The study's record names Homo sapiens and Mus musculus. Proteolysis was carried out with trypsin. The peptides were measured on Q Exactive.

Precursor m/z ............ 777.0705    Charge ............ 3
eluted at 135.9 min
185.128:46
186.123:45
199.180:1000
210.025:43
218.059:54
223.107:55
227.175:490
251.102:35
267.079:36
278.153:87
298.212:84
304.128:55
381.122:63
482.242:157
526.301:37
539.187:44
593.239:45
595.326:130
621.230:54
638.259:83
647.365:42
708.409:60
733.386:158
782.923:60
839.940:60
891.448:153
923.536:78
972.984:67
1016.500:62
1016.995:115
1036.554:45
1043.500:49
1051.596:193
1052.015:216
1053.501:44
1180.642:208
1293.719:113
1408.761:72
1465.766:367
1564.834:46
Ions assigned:
278.153 y2 +MK
482.242 y4 +GF
595.326 y5 +L
708.409 y6 +I
923.536 y8 +SK
1051.596 y10 +GA
526.301 y10^2
1180.642 y11 +E
1293.719 y12 +I
647.365 y12^2
1465.766 y14 +GD
733.386 y14^2
1564.834 y15 +V
782.923 y15^2
839.940 y16^2 +N
891.448 y17^2 +C
972.984 y18^2 +Y
1016.500 y19^2 +S
1052.015 y20^2 +A
227.175 b2 +LI
298.212 b3 +A
1043.500 y20-NH3^2
199.180 a2
185.128 int. IA
218.059 int. CN
223.107 int. SY-CO
251.102 int. SY
267.079 int. YC
381.122 int. YCN
1016.995 y19^2 isotope
Possible peptides: {"LIASYCNVGDIEGASKILGFMK": "high"}
Mods: none | Formula: C104H169N25O31S2 | Theoretical neutral mass: 2328.1858 Da | Precursor error: +1.7 ppm | Explained intensity: 89% | Backbone bonds with an ion: 15 of 21 | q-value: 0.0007 | Protein match: Leucine-rich PPR motif-containing protein, mitochondrial (LRPPRC, P42704) | Protein's organism: Homo sapiens | Observed mass: 2328.190 Da